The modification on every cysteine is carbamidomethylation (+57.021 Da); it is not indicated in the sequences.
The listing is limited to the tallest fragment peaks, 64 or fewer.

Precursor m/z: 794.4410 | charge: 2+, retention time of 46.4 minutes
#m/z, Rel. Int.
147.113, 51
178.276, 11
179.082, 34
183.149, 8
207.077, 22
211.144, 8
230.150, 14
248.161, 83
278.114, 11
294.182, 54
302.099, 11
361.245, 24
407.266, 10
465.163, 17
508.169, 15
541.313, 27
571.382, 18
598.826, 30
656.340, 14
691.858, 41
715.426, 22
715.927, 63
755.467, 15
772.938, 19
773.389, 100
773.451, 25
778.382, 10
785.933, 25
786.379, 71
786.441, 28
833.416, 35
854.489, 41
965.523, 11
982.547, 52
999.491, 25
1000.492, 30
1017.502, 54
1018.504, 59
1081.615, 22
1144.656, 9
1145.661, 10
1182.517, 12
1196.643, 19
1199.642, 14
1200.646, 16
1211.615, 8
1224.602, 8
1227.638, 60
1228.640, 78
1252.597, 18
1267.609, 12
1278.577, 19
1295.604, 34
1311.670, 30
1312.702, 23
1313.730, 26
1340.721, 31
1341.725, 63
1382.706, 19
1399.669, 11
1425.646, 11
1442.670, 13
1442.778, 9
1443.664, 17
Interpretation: [Carbamyl]-DYLRELPSPLITK [likely]
Neutral mass: 1586.867 Da
Annotation:
m/z 147.113: y1
m/z 230.150: y2-H2O
m/z 248.161: y2
m/z 361.245: y3
m/z 571.382: y5
m/z 715.426: y12²⁺
m/z 755.467: y7
m/z 785.933: prec-NH3²⁺
m/z 786.441: prec-NH3²⁺ 13C
m/z 833.416: b6
m/z 999.491: b8-H2O
m/z 1000.492: b8-H2O 13C
m/z 1017.502: b8
m/z 1018.504: b8 13C
m/z 1199.642: a10
m/z 1200.646: a10 13C
m/z 1227.638: b10
m/z 1228.640: b10 13C
m/z 1340.721: b11

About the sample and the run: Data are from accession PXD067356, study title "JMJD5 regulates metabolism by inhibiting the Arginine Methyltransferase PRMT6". The study covers Homo sapiens and Mus musculus. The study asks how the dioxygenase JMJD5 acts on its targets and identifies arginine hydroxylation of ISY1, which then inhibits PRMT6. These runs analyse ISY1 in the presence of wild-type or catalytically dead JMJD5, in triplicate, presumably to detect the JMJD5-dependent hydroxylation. Sample details: genotype: JMJD5 catalytically dead mutant. Proteins were subjected to digestion with trypsin. Spectra from Orbitrap Fusion Lumos, fragmentation method HCD.